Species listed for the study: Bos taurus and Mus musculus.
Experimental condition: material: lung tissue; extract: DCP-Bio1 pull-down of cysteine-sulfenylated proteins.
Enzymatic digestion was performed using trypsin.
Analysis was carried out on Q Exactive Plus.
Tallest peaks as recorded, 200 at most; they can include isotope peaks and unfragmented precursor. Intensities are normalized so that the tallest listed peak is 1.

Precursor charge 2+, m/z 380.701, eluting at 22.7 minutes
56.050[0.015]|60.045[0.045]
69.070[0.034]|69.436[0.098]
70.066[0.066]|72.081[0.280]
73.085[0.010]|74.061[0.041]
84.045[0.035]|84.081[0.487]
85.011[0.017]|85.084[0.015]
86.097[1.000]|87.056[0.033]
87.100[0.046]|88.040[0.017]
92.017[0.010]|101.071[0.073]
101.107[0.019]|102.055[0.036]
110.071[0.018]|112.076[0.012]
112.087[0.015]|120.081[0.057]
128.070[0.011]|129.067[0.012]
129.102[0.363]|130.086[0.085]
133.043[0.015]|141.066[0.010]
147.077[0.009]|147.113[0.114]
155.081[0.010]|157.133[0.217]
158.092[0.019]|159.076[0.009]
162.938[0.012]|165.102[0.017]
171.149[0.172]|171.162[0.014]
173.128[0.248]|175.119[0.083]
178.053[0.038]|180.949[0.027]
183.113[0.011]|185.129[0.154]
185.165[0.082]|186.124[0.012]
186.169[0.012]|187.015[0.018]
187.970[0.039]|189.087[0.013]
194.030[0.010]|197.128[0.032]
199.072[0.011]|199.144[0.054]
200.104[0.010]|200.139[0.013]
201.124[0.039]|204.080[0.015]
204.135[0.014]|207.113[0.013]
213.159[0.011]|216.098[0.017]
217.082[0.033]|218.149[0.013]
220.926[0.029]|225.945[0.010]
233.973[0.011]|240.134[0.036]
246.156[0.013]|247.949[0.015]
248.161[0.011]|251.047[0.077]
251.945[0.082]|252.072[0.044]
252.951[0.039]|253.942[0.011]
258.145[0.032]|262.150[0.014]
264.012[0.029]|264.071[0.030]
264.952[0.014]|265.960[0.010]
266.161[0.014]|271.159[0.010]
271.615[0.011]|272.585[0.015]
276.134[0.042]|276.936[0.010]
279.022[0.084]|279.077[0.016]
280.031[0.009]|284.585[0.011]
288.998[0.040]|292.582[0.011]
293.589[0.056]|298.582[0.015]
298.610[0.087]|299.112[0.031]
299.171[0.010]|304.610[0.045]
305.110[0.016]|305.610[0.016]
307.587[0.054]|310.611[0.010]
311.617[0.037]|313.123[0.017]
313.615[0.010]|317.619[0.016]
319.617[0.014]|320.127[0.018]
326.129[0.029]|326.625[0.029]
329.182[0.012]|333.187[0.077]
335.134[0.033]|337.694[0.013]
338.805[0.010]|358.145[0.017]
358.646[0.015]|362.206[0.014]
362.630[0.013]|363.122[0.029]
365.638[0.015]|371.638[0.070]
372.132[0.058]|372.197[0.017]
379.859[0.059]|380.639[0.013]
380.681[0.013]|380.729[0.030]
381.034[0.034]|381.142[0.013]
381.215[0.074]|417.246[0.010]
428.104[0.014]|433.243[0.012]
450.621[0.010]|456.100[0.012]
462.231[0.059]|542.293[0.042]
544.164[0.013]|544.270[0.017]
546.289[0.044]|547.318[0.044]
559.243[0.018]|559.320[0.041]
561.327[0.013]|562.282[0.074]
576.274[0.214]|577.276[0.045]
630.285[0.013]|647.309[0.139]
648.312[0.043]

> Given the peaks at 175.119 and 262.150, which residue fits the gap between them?
The spacing of 87.031 matches serine (S), whose residue mass is 87.032.

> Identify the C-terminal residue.
The residue is arginine (R).

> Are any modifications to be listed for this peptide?
No modifications to list.

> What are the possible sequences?
IANEASR - 99%

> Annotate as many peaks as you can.
Imm-S at 60.045; Imm-E-18 at 84.045; Imm-L/I at 86.097; Imm-N at 87.056; Imm-L/I isotope at 87.100; Imm-E at 102.055; Imm-R-17 at 112.087; a2 at 157.133; y1-17 at 158.092; y1 at 175.119; b2 at 185.129; y2 at 262.150; b3 at 299.171; y3 at 333.187; y4 at 462.231; y5-17 at 559.243; y5 at 576.274; y5 isotope at 577.276; y6-17 at 630.285; y6 at 647.309; y6 isotope at 648.312